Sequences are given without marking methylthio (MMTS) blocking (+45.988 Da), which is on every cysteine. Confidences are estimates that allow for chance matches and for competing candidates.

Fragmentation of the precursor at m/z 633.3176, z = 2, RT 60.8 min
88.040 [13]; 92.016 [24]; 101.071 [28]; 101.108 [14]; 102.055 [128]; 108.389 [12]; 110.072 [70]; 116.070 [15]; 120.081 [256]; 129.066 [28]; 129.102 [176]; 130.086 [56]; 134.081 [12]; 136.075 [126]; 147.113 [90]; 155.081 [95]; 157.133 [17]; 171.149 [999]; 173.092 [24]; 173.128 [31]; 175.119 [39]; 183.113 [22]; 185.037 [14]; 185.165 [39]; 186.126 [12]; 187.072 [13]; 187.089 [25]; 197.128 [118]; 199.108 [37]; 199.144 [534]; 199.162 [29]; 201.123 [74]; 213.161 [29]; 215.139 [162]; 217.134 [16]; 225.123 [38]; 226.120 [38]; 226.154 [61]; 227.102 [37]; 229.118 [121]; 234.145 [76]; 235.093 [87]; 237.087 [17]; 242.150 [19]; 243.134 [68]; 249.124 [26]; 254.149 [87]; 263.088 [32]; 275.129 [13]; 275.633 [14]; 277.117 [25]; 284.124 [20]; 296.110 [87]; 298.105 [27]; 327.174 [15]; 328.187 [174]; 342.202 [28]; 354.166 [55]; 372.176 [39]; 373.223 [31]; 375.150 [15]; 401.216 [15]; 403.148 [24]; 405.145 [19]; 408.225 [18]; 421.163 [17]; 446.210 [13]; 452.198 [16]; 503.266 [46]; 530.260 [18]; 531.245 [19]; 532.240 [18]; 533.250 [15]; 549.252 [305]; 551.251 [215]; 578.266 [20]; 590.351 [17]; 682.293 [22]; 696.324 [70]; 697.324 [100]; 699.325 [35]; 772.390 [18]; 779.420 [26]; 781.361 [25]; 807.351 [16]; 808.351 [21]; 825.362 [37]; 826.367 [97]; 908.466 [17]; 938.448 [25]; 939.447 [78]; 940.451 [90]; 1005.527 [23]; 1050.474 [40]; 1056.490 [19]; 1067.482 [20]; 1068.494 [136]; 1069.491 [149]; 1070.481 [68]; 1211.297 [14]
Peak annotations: 147.113 [y1+], 296.110 [y2+], 452.198 [y4+], 549.252 [y5+], 275.129 [y5++], 696.324 [y6+], 825.362 [y7+], 938.448 [y8+], 1067.482 [y9+], 199.144 [b2+], 328.187 [b3+], 129.102 [y1-H2O+], 130.086 [y1-NH3+], 807.351 [y7-H2O+], 171.149 [a2+], 155.081 [internal PG], 201.123 [internal VE-CO], 215.139 [internal EI-CO], 225.123 [internal EI-H2O], 229.118 [internal VE], 243.134 [internal EI], 249.124 [internal EF-CO], 254.149 [internal PGV], 277.117 [internal EF], 342.202 [internal VEI], 354.166 [internal EIE-H2O], 372.176 [internal EIE], 401.216 [internal FPGV], 403.148 [internal PGVC], 101.108 [imm K], 102.055 [imm E], 120.081 [imm F]
First choice: VVEIEFPGVCK
Match probability: 99%
PTMs: only the fixed ones
Molecular formula: C57H92N12O16S2
Monoisotopic mass: 1264.6196 Da
Error: +0.9 ppm
Protein match: Wiskott-Aldrich syndrome protein family member 2 (LOC103507255, A0A3Q0INT8)
Organism: Diaphorina citri
Residues whose order the peaks leave open: G8-V9

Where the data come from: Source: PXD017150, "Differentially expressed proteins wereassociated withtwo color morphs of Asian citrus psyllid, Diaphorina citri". Sample from Diaphorina citri. The digesting enzyme was trypsin. These spectra were measured on Q Exactive.